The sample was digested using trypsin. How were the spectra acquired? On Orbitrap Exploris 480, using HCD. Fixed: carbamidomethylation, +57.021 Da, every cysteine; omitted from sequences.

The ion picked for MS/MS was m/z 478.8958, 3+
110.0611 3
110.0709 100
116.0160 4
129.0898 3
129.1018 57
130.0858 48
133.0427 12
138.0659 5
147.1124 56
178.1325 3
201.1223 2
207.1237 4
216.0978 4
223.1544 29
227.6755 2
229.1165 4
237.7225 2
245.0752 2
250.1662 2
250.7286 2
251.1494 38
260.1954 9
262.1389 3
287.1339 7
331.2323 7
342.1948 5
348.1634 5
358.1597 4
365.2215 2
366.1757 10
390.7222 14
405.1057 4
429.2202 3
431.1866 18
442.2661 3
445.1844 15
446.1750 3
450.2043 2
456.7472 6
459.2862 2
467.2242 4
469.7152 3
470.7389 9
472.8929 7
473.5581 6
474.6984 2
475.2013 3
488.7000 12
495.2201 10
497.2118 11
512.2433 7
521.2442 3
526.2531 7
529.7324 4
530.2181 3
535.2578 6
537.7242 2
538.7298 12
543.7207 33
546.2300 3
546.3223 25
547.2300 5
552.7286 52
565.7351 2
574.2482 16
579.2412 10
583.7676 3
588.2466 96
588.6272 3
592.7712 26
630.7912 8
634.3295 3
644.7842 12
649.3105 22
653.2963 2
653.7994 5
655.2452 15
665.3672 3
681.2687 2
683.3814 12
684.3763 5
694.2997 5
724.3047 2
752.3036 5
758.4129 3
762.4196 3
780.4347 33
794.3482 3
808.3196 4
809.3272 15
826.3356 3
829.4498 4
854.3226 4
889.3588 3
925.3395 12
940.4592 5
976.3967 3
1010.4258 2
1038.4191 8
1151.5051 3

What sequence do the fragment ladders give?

Precursor at m/z 478.8958 and 3+, hence neutral mass 1433.666 Da.

The y ladder begins at 19.018 (water plus a proton) and is read from the C-terminus:
y1 147.1124: +128.0946 = K
y2 260.1954: +113.0830 = L/I
y3 331.2323: +71.0369 = A
y4 459.2862: +128.0539 = Q
y5 546.3223: +87.0361 = S
y6 683.3814: +137.0591 = H
y7 780.4347: +97.0533 = P
y8 940.4592: +160.0245 = C(+57.02)
Mass difference, last y ion to MH+: 494.21 = a gap, not read here

b-ion series, N-terminus onward, starting at 1.007 (a proton):
b2 251.1494: +250.1421 = a gap that may be H + L/I (this step gives no order)
b3 366.1757: +115.0263 = D
b4 495.2201: +129.0444 = E
b5 655.2452: +160.0251 = C(+57.02)
b6 752.3036: +97.0584 = P
b7 889.3588: +137.0552 = H
b8 976.3967: +87.0379 = S

Reading, N- to C-terminus: <250.1421>DECPHSQALK (unresolved stretches are given as masses). L stands for leucine or isoleucine, which have the same mass.

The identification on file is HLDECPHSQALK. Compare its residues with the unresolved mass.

HL weighs 250.143, for the gap of 250.1421.
The whole peptide comes to 1433.672 Da, against 1433.666 measured.

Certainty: very high
Peak annotations:
ion	m/z
imm. H	110.07
y(1)-H2O+	129.10
y(1)-NH3+	130.09
imm. C(cam)	133.04
y(1)+	147.11
internal LD-CO	201.12
internal SQ	216.10
a(2)+	223.15
internal LD	229.12
internal DE	245.08
b(2)+	251.15
y(2)+	260.20
internal SQA	287.13
y(3)+	331.23
y(6)++	342.19
b(3)-H2O+	348.16
internal LDE	358.16
b(3)+	366.18
y(7)++	390.72
internal DEC	405.11
y(4)-NH3+	442.27
b(7)++	445.18
y(4)+	459.29
a(4)+	467.22
y(8)++	470.74
precursor-H2O+++	472.89
b(8)++	488.70
b(4)+	495.22
internal PHSQA	521.24
y(9)-H2O++	526.25
y(9)++	535.26
b(9)-H2O++	543.72
y(5)+	546.32
b(9)++	552.73
b(10)-H2O++	579.24
y(10)-H2O++	583.77
b(10)++	588.25
y(10)++	592.77
internal PHSQAL	634.33
b(11)++	644.78
y(11)++	649.31
b(5)+	655.25
y(6)-H2O+	665.37
y(6)+	683.38
a(6)+	724.30
b(6)+	752.30
y(7)-H2O+	762.42
y(7)+	780.43
b(7)+	889.36
y(8)+	940.46
b(8)+	976.40